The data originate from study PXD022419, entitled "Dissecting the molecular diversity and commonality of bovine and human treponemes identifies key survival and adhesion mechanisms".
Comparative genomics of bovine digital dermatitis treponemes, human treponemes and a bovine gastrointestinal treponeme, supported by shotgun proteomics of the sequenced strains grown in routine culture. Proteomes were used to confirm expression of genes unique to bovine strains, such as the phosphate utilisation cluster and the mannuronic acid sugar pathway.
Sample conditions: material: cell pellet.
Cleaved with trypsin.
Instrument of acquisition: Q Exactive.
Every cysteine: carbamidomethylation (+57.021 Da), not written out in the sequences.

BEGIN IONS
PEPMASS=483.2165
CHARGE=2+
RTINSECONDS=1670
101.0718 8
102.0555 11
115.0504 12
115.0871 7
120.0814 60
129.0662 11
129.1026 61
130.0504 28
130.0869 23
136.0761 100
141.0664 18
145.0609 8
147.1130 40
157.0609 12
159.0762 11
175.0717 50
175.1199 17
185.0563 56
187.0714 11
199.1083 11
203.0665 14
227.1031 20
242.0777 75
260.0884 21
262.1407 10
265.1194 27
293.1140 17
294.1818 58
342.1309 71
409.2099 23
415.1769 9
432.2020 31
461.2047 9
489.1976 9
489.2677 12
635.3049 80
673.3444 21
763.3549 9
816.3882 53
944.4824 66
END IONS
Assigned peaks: 147.1130 -> y1+ +K, 294.1818 -> y2+ +F, 409.2099 -> y3+ +D, 635.3049 -> y5+ +PE, 203.0665 -> b2+ +DS, 260.0884 -> b3+ +G, 129.1026 -> y1-H2O+, 130.0869 -> y1-NH3+, 185.0563 -> b2-H2O+, 242.0777 -> b3-H2O+, 175.0717 -> a2+, 101.0718 -> internal GA-CO, 129.0662 -> internal GA, 145.0609 -> internal SG, 199.1083 -> internal PE-CO, 227.1031 -> internal PE, 342.1309 -> internal PED, 489.1976 -> internal PEDF, 102.0555 -> imm E, 120.0814 -> imm F
Putative IDs:
1. DSGAPEDFK: 99%
Modifications: none | Formula: C41H60N10O17 | Calculated monoisotopic mass: 964.4138 Da | Error: +4.8 ppm | Intensity explained: 60% | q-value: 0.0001